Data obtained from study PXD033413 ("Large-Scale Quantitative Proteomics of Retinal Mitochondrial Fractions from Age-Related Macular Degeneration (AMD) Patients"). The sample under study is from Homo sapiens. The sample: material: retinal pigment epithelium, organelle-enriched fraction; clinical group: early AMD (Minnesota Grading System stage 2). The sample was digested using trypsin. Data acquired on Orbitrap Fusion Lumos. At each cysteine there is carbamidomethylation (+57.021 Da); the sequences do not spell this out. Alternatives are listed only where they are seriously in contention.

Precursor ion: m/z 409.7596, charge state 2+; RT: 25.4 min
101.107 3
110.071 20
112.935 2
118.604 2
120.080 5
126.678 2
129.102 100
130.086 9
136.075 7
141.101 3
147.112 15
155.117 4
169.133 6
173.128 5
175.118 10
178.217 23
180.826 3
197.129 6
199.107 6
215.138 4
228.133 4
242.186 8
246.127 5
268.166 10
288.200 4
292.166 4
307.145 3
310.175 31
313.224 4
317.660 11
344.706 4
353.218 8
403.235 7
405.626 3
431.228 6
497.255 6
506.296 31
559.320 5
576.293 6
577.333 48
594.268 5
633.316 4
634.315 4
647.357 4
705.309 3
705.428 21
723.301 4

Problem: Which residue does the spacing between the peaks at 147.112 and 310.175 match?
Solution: Peak-to-peak difference 163.063; matches tyrosine (Y), residue mass 163.063.

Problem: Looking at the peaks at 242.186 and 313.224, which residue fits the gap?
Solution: The difference is 71.038, which corresponds to alanine (A), residue mass 71.037.

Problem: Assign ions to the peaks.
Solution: 147.112 (y1); 310.175 (y2); 506.296 (y4); 577.333 (y5); 705.428 (y6); 353.218 (y6²⁺); 242.186 (b2); 313.224 (b3); 129.102 (y1-H2O); 130.086 (y1-NH3); 292.166 (y2-H2O); 344.706 (y6-NH3²⁺); 197.129 (b4-NH3²⁺); 268.166 (internal-APV); 431.228 (internal-APVY); 101.107 (imm K); 136.075 (imm Y)

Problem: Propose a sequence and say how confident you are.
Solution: IKAPVYK (confidence 99%)

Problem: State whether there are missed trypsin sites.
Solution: 1 altogether: after K2.

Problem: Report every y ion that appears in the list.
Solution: y1, y2, y4, y5 and y6.

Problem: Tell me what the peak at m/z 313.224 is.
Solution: The peak at m/z 313.224 belongs to b3, i.e. the first 3 residues (IKA), charge 1+.

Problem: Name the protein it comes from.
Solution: Phenylalanine--tRNA ligase beta subunit (FARSB, Q9NSD9), residues 91 to 97.